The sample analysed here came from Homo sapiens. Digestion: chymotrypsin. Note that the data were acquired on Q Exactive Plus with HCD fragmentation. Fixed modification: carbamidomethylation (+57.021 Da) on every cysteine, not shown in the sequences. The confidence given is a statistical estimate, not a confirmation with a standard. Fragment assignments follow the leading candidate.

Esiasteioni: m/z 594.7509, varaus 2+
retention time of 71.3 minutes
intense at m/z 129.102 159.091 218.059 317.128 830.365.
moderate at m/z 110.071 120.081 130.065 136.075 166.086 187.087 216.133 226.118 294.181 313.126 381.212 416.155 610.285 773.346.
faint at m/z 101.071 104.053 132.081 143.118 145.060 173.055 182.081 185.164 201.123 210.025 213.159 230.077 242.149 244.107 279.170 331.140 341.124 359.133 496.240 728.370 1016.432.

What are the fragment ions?
166.09 -> y1, 294.18 -> y2, 381.21 -> y3, 496.24 -> y4, 610.29 -> y5, 773.35 -> y6, 830.37 -> y7, 173.06 -> b2, 359.13 -> b3, 416.16 -> b4, 341.12 -> b3-H2O, 145.06 -> a2, 331.14 -> a3, 216.13 -> SK internal, 230.08 -> ND internal, 244.11 -> GW internal, 120.08 -> F immonium, 136.08 -> Y immonium, 159.09 -> W immonium

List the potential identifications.
N[Deamidated]GWGYNDSKF (near certain)

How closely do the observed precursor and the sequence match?
The calculated m/z is 594.7515, so the error is -0.9 ppm.

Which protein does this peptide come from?
Alkyldihydroxyacetonephosphate synthase, peroxisomal (AGPS, O00116), residues 94 to 103.